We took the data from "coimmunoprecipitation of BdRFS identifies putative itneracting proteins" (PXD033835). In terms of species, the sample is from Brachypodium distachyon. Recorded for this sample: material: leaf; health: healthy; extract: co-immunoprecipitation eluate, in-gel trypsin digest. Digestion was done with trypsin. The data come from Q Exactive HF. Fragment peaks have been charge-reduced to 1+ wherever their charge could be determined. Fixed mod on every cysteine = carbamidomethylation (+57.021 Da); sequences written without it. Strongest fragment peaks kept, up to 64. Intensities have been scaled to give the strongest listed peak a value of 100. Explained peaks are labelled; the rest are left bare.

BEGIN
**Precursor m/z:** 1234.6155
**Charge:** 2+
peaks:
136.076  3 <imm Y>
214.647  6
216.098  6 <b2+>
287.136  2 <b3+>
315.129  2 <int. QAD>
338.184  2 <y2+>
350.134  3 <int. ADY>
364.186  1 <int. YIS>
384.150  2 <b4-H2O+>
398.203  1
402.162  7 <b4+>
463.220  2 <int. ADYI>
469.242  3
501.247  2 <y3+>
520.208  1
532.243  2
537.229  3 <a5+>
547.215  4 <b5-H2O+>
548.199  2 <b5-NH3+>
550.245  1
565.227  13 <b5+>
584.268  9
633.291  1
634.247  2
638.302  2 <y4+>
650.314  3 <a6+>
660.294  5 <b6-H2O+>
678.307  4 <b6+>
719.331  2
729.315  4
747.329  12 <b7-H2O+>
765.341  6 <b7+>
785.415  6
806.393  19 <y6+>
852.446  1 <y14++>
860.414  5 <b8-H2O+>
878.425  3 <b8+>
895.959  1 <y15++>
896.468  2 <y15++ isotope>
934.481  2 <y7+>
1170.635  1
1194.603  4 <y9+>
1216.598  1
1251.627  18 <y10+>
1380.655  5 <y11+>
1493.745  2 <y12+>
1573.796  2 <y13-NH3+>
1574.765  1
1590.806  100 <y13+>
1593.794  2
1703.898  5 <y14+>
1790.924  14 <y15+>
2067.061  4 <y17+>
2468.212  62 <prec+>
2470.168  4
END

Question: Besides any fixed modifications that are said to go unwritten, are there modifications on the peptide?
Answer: Nope.

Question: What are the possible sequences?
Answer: SQADYISIPIEGPYKPAHYRY
Confidence: 0.99

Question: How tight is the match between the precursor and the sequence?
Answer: The m/z calculates to 1234.6159, so the error is -0.3 ppm.

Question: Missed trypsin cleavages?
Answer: Missed cleavage count: 1; located after R20.

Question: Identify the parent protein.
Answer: Adenosylhomocysteinase (LOC100825651, A0A0Q3HJQ0), residues 465 to 485.

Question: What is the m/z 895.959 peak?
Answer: The signal at m/z 895.959 is annotated y15++: the last 15 residues (SIPIEGPYKPAHYRY), charge 2+.